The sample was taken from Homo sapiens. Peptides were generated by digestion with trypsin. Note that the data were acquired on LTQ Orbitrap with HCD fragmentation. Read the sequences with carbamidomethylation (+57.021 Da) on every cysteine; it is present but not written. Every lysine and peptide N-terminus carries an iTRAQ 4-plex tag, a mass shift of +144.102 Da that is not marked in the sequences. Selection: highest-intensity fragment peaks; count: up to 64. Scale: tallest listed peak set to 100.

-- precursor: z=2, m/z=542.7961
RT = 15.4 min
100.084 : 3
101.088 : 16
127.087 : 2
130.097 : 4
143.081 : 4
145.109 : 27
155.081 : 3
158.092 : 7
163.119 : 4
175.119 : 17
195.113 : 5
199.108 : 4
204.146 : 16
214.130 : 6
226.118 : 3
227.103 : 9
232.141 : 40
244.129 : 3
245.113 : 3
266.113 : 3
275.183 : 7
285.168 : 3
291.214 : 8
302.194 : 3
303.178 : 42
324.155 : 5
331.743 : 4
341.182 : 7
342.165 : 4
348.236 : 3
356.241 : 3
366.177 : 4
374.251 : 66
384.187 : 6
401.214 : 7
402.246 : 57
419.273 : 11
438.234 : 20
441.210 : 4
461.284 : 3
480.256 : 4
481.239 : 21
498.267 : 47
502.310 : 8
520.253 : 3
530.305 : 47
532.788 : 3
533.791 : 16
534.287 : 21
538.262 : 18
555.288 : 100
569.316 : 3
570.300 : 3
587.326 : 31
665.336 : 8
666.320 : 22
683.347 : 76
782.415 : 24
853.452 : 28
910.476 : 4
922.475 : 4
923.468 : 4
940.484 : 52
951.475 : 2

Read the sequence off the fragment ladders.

Charge 2+ and m/z 542.7961 put the neutral mass of the precursor at 1083.578 Da.

The y ladder begins at 19.018 (water plus a proton) and is read from the C-terminus:
y1 175.119: +156.101 = R
y3 401.214: +226.095 = a gap (could be E + P, in either order)
y4 498.267: +97.053 = P
y5 555.288: +57.021 = G
y6 683.347: +128.059 = Q
y7 782.415: +99.068 = V
y8 853.452: +71.037 = A
Gap from the last y ion to MH+: 231.13 = S with the terminal +144.10

Series: b; read from: N-terminus; start: a proton (1.007):
b1 232.141: +231.134 = S with the terminal +144.10
b2 303.178: +71.037 = A
b3 402.246: +99.068 = V
b4 530.305: +128.059 = Q
b5 587.326: +57.021 = G
b? 910.476: +323.150 = a gap (could be H + W, in either order)
Last b -> MH+ - H2O (whole peptide): 156.10 = R

From these steps alone: SAVQGP[226.095]R.

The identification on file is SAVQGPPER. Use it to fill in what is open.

PE accounts for the 226.095 gap (calc. 226.095).
Total: 1083.579 Da calculated, 1083.578 Da from the precursor.

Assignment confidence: 99%
Marked peaks: 127.087 GP-CO internal | 145.109 tag ion | 155.081 GP internal | 158.092 y1-NH3 | 175.119 y1 | 195.113 PP internal | 199.108 PE-CO internal | 204.146 a1 | 227.103 PE internal | 232.141 b1 | 275.183 a2 | 285.168 b2-H2O | 303.178 b2 | 324.155 PPE internal | 374.251 a3 | 384.187 y3-NH3 | 401.214 y3 | 402.246 b3 | 480.256 y4-H2O | 481.239 y4-NH3 | 498.267 y4 | 502.310 a4 | 530.305 b4 | 533.791 precursor-H2O 2+ | 534.287 precursor-NH3 2+ | 538.262 y5-NH3 | 555.288 y5 | 569.316 b5-H2O | 570.300 b5-NH3 | 587.326 b5 | 665.336 y6-H2O | 666.320 y6-NH3 | 683.347 y6 | 782.415 y7 | 853.452 y8 | 910.476 b8